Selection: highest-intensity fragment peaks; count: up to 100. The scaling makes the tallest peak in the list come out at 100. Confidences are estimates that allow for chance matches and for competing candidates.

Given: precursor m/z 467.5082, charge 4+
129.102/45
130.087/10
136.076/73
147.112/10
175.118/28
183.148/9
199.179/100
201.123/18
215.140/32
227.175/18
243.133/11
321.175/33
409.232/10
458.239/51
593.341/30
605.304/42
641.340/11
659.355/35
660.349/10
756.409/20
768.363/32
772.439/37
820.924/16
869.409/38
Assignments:
m/z 147.112: y1
m/z 321.175: y3
m/z 458.239: y4
m/z 605.304: y5
m/z 768.363: y6
m/z 869.409: y7
m/z 756.409: y12(2+)
m/z 820.924: y13(2+)
m/z 227.175: b2
m/z 129.102: y1-H2O
m/z 130.087: y1-NH3
m/z 199.179: a2
m/z 215.140: int(IT)
m/z 243.133: int(LE)
m/z 136.076: Y immonium
Putative IDs:
#1 LLELRPYITYFHSSK - 99%
PTMs: none | Monoisotopic mass: 1866.0040 Da | Cleavages seen: 8 of 14 | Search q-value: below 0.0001 | Species: Pseudomonas putida | Measured neutral mass: 1866.004 Da | Residues the ladder does not order: L4-I8

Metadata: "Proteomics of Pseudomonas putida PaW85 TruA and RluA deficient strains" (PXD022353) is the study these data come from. Source organism: Pseudomonas putida KT2440. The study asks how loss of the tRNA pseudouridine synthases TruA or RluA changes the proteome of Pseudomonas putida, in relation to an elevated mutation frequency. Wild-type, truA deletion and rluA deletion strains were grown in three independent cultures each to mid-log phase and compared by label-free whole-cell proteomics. Sample details: strain: PaW85 (KT2440 isogenic); material: whole cells; genotype: rluA deletion; medium: M9 glucose + casamino acids; time: mid-log phase. Digestion was done with trypsin. Which instrument? LTQ Orbitrap XL.